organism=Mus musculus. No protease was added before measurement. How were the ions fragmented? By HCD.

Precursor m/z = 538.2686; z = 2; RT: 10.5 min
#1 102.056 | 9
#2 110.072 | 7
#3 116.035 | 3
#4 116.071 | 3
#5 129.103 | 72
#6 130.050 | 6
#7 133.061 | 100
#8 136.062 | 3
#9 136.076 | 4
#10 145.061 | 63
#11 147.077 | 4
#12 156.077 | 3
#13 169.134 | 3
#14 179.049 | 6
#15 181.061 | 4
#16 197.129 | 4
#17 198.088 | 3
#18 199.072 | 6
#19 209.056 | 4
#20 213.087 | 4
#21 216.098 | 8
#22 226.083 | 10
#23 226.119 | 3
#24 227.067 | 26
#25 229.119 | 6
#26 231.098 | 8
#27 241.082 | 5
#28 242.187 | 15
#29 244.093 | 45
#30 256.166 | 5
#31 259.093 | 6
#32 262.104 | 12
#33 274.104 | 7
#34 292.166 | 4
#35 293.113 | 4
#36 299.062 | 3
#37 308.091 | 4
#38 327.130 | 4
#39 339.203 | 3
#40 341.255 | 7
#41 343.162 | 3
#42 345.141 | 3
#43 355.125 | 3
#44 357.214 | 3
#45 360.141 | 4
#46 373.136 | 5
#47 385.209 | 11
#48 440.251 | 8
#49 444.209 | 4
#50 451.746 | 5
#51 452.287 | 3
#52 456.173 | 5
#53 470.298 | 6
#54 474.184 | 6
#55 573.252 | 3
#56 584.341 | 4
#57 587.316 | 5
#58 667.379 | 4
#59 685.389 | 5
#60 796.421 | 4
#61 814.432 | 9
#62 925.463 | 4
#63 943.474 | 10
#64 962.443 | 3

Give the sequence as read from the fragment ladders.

The precursor at m/z 538.2686, charge 2+, has a neutral mass of 1074.523 Da.

y series from the C-terminal end, starting value H2O + H+ (19.018):
y1 133.061: +114.043 = N
y2 262.104: +129.043 = E
y? 962.443: +700.339 = a stretch that the mass alone does not identify
Whole peptide (MH+) minus the last y ion: 113.09 = L/I

b series, reading in from the N-terminus, initial value a proton (1.007):
b2 242.187: +241.180 = maybe K + L/I; order not shown
b3 341.255: +99.068 = V
b4 470.298: +129.043 = E
b5 584.341: +114.043 = N
b6 685.389: +101.048 = T
b7 814.432: +129.043 = E
b8 943.474: +129.042 = E
From the last b ion to the whole peptide (MH+, less water): 114.05 = N

b 242.187 plus y 962.443 differs from the neutral mass plus two protons by 128.09 = K

Answer: the peptide is IKVENTEEN, with calculated mass 1074.519 Da. The mass differences alone cannot distinguish L from I.

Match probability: 0.99
Peak identities:
133.061 y1+
262.104 y2+
962.443 y8+
242.187 b2+
341.255 b3+
470.298 b4+
584.341 b5+
685.389 b6+
814.432 b7+
943.474 b8+
116.035 y1-NH3+
244.093 y2-H2O+
373.136 y3-H2O+
474.184 y4-H2O+
452.287 b4-H2O+
667.379 b6-H2O+
796.421 b7-H2O+
925.463 b8-H2O+
327.130 int(ENT-H2O)
339.203 int(KVE-H2O)
343.162 int(VEN)
345.141 int(ENT)
357.214 int(KVE)
360.141 int(TEE)
444.209 int(VENT)
102.056 imm. E